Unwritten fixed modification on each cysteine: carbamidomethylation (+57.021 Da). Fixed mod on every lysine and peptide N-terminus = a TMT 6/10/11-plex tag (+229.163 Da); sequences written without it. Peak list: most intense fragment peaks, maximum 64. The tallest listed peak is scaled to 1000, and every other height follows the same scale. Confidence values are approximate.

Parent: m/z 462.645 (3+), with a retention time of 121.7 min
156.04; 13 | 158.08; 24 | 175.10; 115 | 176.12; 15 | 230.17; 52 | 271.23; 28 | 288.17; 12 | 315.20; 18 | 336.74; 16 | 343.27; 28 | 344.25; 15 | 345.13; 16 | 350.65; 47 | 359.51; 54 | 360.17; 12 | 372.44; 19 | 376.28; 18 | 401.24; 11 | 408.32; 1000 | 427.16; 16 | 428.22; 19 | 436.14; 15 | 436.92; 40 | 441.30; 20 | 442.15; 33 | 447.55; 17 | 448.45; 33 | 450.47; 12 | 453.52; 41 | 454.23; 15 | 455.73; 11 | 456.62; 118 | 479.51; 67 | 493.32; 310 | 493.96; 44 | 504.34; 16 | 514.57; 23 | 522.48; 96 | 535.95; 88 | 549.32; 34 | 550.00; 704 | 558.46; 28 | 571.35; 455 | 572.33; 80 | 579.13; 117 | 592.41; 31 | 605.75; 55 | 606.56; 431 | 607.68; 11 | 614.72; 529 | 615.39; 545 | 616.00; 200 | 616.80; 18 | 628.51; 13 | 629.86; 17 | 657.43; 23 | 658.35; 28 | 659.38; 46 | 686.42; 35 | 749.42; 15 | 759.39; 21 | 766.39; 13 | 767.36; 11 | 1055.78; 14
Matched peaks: y1+ (175.10), y5+ (571.35), y6+ (686.42), y7++ (522.48), b1+ (343.27), b2++ (350.65), b3++ (408.32), b4++ (436.92), b5++ (493.32), b6++ (550.00), b7++ (606.56), y1-NH3+ (158.08), y2-NH3+ (271.23), parent-H2O+++ (456.62), y5+ isotope (572.33)
Ranked matches:
1. IKDGLIIR (very high)
Modified residues: only the fixed ones; Share of listed intensity explained: 58%; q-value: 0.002; Source protein: Large ribosomal subunit protein eL19 (Rpl19, P84100); Location: 45-52; Species: Rattus norvegicus; Observed mass: 1384.913 Da; Order not fixed by the main ion series: none

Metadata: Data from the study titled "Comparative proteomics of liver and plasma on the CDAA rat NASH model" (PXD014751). Sample from Rattus norvegicus. Experimental condition: strain: Han Wistar (RjHan:WI); time: 12 weeks on diet; diet: CDAA and CSAA animals mixed in one TMT plex. The digesting enzyme was trypsin. MS/MS on Orbitrap Fusion Lumos, fragmentation by CID. MS2 resolution: low (0.5 m/z tolerance).